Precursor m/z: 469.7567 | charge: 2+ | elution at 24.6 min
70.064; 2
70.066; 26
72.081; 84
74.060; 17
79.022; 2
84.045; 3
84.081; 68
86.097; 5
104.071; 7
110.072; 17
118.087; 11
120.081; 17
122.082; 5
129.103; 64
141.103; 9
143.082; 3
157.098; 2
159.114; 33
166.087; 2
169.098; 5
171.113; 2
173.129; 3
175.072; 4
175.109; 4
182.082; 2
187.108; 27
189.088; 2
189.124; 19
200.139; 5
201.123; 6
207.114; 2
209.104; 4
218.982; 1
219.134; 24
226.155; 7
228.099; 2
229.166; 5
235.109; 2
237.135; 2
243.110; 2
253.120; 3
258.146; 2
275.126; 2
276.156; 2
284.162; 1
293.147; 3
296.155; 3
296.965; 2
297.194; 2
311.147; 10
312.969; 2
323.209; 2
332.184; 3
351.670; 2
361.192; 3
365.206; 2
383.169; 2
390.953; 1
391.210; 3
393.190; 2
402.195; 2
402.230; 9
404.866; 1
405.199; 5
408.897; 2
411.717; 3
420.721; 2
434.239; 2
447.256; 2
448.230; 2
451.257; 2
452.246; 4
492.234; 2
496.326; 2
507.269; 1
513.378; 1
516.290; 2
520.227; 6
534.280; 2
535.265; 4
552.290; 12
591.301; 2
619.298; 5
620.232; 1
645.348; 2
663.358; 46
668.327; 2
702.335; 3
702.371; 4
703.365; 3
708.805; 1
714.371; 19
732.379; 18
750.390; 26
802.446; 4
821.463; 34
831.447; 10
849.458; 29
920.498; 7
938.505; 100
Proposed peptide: FSRGSKSVA
Estimated probability: 0.99
Not ruled out: none
Mods: none | Theoretical neutral mass: 937.4981 Da | Matched intensity: 50% | Bonds covered: 7 of 8 | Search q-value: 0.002 | Taxon: Homo sapiens | Observed mass: 937.499 Da | Order not shown by the fragments: F1-S2
Peak labels: {"938.505": "parent", "72.081": "Imm-V", "84.081": "Imm-K-NH3", "663.358": "b6", "821.463": "a8", "849.458": "b8", "750.390": "b7", "189.124": "y2", "732.379": "b7-H2O", "120.081": "Imm-F", "831.447": "b8-H2O", "535.265": "b5", "332.184": "b6^2", "391.210": "b3", "645.348": "b6-H2O", "258.146": "y3-H2O", "276.156": "y3", "171.113": "y2-H2O", "207.114": "a2", "235.109": "b2", "448.230": "b4", "507.269": "a5"}

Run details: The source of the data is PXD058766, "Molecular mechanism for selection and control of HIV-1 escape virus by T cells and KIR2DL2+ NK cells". The study covers Homo sapiens and Human immunodeficiency virus 1. The study examines how HLA-C*12:02-restricted CD8+ T cells select an HIV-1 Pol escape mutant (PolV472A) and how KIR2DL2+ NK cells recognise cells infected with it. HLA class I immunopeptidomes were profiled from CD4.221-C*12:02 cells infected with wild-type NL4-3 or the PolV472A mutant virus, each sample split into odd and even HPLC fraction pools. Sample conditions: strain: CD4.221-C*12:02; material: B lymphoblastoid cells; treatment: HIV-1 NL4-3 PolV472A infection; genotype: virus Pol V472A mutant; time: 3 days post infection; extract: HLA class I peptides (W6/32 immunoprecipitation); fraction: odd fraction pool. Was there a digestion step? No, the peptides were measured without protease treatment. The mass spectrometer used for acquisition was Q Exactive HF.